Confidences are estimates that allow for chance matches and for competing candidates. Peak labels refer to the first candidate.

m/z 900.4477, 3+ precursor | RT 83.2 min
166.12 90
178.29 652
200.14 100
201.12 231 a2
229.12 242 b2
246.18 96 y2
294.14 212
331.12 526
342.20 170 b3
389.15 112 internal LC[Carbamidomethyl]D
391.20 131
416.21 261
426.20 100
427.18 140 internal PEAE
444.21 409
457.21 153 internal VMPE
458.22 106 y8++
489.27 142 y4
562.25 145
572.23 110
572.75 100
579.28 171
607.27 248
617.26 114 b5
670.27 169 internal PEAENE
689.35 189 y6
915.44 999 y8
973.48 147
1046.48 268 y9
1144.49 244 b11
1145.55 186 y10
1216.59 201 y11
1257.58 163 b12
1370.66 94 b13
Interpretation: DLLC[Carbamidomethyl]DPQTSGGLLLAVMPEAENEVK
ID confidence: 99%
Alternatives: none
Chemical formula: C115H191N29O41S2 | Monoisotopic mass: 2698.3194 Da | Bonds covered: 13 of 24 | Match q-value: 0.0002 | Protein: Selenide, water dikinase (selD, P66794) | Protein positions: 294-318 | Taxon: Escherichia coli | Order not shown by the fragments: D1-L2, C4-D5, P6-G11, P18-E19, A20-E21, N22-E23, V24-K25

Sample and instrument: Taxon: Escherichia coli. Sample details: run type: fraction series; strain: K12; material: affinity pull-down eluate from cell lysate; genotype: SPA-tagged nusG; treatment: anti-FLAG pull-down, bait NusG; extract: sulfo-SDA crosslinked tryptic peptides, peptide size exclusion fraction; fraction: SEC fraction 08. Digestion of the proteins employed trypsin. Instrument | Orbitrap Fusion Lumos.